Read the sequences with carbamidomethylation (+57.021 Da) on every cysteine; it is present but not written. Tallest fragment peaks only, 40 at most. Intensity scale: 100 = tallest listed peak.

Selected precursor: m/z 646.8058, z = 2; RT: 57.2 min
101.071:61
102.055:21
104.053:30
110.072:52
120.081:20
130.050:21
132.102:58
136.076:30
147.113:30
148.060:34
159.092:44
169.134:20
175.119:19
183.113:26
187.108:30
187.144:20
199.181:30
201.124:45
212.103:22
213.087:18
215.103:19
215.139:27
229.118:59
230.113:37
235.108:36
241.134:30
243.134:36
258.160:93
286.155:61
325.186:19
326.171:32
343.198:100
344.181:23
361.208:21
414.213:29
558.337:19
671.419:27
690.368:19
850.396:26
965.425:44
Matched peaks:
102.055: Imm-E
147.113: y1
201.124: a2
229.118: b2
690.368: y6
850.396: y7
965.425: y8
Peptide call: LDVDCSEDVIK (confident, 99%)
Formula: C53H89N13O22S
Precursor mass error: +0.4 ppm
Intensity explained: 18%
From protein: Clathrin heavy chain 1 (CLTC, Q00610)
Organism: Homo sapiens
Termini: one end was not made by the enzyme

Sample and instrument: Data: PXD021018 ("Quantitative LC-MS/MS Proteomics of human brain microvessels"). The biological material was derived from Homo sapiens. Recorded for this sample: material: brain microvessels; extract: tryptic peptides (FASP). Digest: trypsin. Fragmentation was carried out by HCD, with Q Exactive HF as the instrument.